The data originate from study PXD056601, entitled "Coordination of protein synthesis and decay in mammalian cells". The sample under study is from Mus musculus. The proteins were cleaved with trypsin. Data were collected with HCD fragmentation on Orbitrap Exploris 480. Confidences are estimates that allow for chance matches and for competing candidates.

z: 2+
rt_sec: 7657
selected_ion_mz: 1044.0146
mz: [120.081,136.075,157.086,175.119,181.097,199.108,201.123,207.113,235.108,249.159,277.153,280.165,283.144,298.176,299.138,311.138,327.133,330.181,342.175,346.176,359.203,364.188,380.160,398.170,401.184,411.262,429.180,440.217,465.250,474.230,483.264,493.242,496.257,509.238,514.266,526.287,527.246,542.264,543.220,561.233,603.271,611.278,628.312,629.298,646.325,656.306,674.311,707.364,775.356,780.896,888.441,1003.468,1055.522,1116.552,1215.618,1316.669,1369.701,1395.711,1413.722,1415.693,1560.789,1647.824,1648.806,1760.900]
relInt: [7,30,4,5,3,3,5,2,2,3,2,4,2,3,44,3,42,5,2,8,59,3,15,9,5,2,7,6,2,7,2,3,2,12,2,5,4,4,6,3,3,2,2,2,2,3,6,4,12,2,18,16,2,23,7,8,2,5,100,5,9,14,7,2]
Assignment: YYISFPTVLDITAEDPSR
Probability correct: 99%
Error: -5.4 ppm; Bonds covered: 15 of 17; Taxon: Mus musculus; Residues the ladder does not order: P16-S17
Marked peaks:
y1	175.119
y3	359.203
y4	474.230
y5	603.271
y7	775.356
y8	888.441
y9	1003.468
y10	1116.552
y11	1215.618
y12	1316.669
y13++	707.364
y14	1560.789
y14++	780.896
y15	1647.824
y16	1760.900
b2	327.133
b3	440.217
b4	527.246
b5	674.311
b12	1413.722
y3-NH3	342.175
b4-H2O	509.238
b5-H2O	656.306
b12-H2O	1395.711
a2	299.138
a5	646.325
internal PT-H2O	181.097
internal PT	199.108
internal IS	201.123
internal SF-CO	207.113
internal SF	235.108
internal YI-CO	249.159
internal YI	277.153
internal PTV-H2O	280.165
internal PTV	298.176
internal FPT	346.176
internal YIS	364.188
internal PTVL	411.262
internal PTVLD	526.287
imm F	120.081
imm Y	136.075